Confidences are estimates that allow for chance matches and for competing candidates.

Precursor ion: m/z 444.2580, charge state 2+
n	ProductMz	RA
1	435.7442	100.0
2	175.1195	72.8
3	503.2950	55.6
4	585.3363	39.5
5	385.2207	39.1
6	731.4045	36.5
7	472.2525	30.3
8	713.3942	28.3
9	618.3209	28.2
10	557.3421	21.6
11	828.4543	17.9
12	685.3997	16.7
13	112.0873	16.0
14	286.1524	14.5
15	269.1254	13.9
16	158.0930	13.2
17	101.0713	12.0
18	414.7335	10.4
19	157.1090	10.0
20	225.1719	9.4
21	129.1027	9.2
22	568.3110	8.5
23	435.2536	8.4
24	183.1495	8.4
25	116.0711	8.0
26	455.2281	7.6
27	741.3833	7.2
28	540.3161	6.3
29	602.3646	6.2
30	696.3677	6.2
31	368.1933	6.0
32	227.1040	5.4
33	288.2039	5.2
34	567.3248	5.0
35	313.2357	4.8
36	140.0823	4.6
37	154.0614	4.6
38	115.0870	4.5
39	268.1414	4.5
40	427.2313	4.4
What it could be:
1) RLN[Deamidated]SIQR | 0.99
PTMs: deamidation on N3
Molecular formula: C36H66N14O12
Calculated mass: 886.4985 Da
Precursor error: +3.4 ppm
Explained intensity: 81%
Neutral mass: 886.501 Da
Order taken from the database: none
Interpreted peaks: y1 = 175.12, y4 = 503.30, y5 = 618.32, y6 = 731.40, b3 = 385.22, b4 = 472.25, b5 = 585.34, b6 = 713.39, y1-H2O = 157.11, y1-NH3 = 158.09, y2-NH3 = 286.15, b3-NH3 = 368.19, b4-NH3 = 455.23, b5-H2O = 567.32, b5-NH3 = 568.31, b6-NH3 = 696.37, a5 = 557.34, a6 = 685.40, prec-H2O^2+ = 435.25, prec-NH3^2+ = 435.74, Imm-Q = 101.07, Imm-R-NH3 = 112.09

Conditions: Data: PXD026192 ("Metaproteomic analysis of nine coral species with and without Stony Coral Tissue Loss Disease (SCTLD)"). The sample: organism: Pseudodiploria clivosa; material: coral nubbin (tissue with skeleton). For digestion, trypsin was used. Analysis was carried out on Orbitrap Fusion Lumos.